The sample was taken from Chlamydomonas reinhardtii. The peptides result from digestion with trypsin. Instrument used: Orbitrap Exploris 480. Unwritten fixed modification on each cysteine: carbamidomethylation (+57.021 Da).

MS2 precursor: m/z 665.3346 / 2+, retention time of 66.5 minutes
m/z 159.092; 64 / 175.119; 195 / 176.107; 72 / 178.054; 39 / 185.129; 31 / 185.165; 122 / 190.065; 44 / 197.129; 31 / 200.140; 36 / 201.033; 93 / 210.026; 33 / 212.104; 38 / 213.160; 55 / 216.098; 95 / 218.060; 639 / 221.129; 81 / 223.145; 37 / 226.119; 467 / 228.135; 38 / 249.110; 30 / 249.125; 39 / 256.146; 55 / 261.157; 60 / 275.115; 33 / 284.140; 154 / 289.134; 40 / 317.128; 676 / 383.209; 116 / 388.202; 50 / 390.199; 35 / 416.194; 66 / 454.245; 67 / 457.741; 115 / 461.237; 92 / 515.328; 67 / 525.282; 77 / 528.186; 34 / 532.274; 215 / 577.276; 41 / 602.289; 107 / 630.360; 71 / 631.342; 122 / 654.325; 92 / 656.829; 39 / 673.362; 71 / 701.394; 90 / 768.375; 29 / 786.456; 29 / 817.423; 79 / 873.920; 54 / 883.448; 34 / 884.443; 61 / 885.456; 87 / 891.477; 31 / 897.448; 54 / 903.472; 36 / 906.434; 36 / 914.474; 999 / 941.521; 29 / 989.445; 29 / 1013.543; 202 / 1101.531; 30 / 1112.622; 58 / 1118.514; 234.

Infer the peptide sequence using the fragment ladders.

Neutral mass 1328.655 Da (precursor m/z 665.3346, 2+).

y-ion ladder, read starting at the C-terminus, from H2O plus a proton (19.018):
y2 261.157: +242.139 = a gap consistent with E + L/I, or K + N
y3 390.199: +129.042 = E
y4 461.237: +71.038 = A
y5 532.274: +71.037 = A
y6 631.342: +99.068 = V
y7 817.423: +186.081 = W
y8 914.474: +97.051 = P
y9 1013.543: +99.069 = V
Gap from the last y ion to MH+: 316.12 = a gap consistent with C(+57.02) + R

b series read N-terminus first; origin at a proton (1.007):
b2 218.060: +217.053 = a gap consistent with C(+57.02) + G
b3 317.128: +99.068 = V
b4 416.194: +99.066 = V

What the steps support is <gap 217.053>VVPWVAAE<gap 242.139>; they leave the rest open.

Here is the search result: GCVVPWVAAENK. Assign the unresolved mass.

- GC[+57.0215]: calculated 217.052, observed 217.053
- NK: calculated 242.138, observed 242.139
Calculated mass 1328.655 Da; observed 1328.655 Da.

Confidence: 99%
Matched peaks: 159.092 -> immonium W; 190.065 -> a2; 197.129 -> int VP; 218.060 -> b2; 256.146 -> int PW-CO; 261.157 -> y2; 284.140 -> int PW; 289.134 -> a3; 317.128 -> b3; 383.209 -> int VPW; 388.202 -> a4; 390.199 -> y3; 416.194 -> b4; 454.245 -> int PWVA; 457.741 -> y8^2; 461.237 -> y4; 525.282 -> int PWVAA; 532.274 -> y5; 631.342 -> y6; 654.325 -> int PWVAAE; 656.829 -> precursor-NH3^2; 817.423 -> y7; 897.448 -> y8-NH3; 914.474 -> y8; 1013.543 -> y9